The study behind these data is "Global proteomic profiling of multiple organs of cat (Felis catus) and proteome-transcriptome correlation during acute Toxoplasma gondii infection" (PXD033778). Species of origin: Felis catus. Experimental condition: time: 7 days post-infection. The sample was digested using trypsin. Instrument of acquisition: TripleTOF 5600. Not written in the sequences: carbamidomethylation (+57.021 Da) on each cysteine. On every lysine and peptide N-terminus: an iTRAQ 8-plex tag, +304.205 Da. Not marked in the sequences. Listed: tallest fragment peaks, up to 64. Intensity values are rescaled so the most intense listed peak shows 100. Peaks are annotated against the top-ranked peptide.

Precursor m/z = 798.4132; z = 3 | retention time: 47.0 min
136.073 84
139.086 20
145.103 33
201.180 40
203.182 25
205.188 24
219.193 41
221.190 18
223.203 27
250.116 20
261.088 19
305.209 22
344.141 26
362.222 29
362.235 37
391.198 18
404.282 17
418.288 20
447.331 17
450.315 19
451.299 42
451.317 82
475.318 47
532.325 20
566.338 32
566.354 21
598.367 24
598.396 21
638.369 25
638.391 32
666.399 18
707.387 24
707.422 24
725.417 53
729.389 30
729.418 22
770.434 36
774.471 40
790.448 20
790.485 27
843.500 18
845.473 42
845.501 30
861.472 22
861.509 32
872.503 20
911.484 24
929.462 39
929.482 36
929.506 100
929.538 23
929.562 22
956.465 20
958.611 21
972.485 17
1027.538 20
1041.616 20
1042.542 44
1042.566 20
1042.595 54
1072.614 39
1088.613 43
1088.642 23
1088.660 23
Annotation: 451.317 [y1 +K] | 566.338 [y2 +D] | 729.418 [y3 +Y] | 362.235 [b1 +G] | 475.318 [b2 +I] | 638.391 [b3 +Y] | 725.417 [b4 +S] | 929.506 [b6 +FG] | 1042.595 [b7 +L] | 911.484 [b6-H2O] | 447.331 [a2]
Top candidate: GIYSFGLMETNFYDK
Confidence: confident, 99%
Other contenders: -
Formula: C97[13C]14H165N23[15N]2O31S
Monoisotopic mass: 2392.2234 Da
Matched intensity: 26%
From protein: Tetratricopeptide repeat protein 38 (TTC38, A0ABI8A2Z4)
Residues: 158-172
Precursor neutral mass: 2392.218 Da
Stretches of unproven order: F5-G6, M8-F12